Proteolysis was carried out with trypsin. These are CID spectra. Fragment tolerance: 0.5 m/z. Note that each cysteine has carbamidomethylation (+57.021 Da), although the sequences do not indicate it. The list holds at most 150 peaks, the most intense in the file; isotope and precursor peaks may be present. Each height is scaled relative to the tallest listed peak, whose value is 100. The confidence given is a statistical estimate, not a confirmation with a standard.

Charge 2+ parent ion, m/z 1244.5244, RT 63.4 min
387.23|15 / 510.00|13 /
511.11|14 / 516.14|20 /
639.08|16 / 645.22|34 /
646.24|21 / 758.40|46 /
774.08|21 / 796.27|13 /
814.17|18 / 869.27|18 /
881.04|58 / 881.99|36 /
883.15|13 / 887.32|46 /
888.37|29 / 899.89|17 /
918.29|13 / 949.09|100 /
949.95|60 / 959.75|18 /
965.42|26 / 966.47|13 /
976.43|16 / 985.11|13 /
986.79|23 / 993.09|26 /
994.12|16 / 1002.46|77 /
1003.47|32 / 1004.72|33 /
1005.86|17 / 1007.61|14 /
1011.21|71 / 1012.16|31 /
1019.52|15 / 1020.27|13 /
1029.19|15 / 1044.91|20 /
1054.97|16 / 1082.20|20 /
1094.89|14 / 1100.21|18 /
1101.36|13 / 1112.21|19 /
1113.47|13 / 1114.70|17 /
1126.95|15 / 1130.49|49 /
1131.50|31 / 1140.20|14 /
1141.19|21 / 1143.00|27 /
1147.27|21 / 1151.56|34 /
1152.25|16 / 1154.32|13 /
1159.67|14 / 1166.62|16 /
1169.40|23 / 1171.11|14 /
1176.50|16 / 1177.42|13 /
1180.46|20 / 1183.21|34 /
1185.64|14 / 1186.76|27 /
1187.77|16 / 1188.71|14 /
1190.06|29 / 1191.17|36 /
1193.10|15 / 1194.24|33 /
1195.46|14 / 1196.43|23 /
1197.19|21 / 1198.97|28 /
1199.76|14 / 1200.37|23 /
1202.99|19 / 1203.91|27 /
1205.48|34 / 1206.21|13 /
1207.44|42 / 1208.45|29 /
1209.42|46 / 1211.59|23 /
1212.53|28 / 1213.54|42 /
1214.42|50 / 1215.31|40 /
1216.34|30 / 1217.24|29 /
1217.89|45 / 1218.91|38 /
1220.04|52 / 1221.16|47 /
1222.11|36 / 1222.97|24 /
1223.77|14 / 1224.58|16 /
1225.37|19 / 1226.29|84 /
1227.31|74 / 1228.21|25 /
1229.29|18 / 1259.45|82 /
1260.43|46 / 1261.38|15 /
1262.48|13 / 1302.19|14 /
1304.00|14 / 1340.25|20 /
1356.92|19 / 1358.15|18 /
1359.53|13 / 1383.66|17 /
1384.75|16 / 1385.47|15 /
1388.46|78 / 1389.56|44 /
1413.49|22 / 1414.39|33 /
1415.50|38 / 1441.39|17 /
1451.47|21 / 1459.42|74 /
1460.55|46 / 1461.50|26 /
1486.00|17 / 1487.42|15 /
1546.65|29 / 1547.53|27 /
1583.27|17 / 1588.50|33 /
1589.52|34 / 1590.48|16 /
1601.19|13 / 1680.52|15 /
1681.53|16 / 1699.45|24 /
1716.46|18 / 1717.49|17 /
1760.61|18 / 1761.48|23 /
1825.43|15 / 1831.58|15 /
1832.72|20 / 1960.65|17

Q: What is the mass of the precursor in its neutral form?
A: M = (m/z − 1.00728) × 2 = 2487.034 Da.

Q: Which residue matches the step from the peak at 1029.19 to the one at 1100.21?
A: The two peaks differ by 71.02; this matches alanine (A), residue mass 71.04.

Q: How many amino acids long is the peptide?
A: Residue count: 21.

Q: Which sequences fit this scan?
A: EGPDEEDQEAEEQDEIEEIVR
Posterior probability: 99%

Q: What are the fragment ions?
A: 387.23 is y3 +IVR, 516.14 is y4 +E, 645.22 is y5 +E, 758.40 is y6 +I, 887.32 is y7 +E, 1002.46 is y8 +D, 1130.49 is y9 +Q, 1259.45 is y10 +E, 1388.46 is y11 +E, 1459.42 is y12 +A, 1588.50 is y13 +E, 1716.46 is y14 +Q, 1831.58 is y15 +D, 1960.65 is y16 +E, 1151.56 is y19++ +PDE, 1029.19 is b9, 1100.21 is b10 +A, 510.00 is b5-H2O, 639.08 is b6-H2O, 1011.21 is b9-H2O, 1082.20 is b10-H2O, 1340.25 is b12-H2O, 888.37 is y7 13C, 1003.47 is y8 13C, 1012.16 is b9-H2O 13C, 1101.36 is b10 13C, 1131.50 is y9 13C, 1260.43 is y10 13C, 1389.56 is y11 13C, 1460.55 is y12 13C, 1589.52 is y13 13C, 1717.49 is y14 13C, 1832.72 is y15 13C

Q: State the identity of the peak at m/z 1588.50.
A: m/z 1588.50 represents y13, namely the last 13 residues (EAEEQDEIEEIVR), charge 1+.

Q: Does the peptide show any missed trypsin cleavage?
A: No.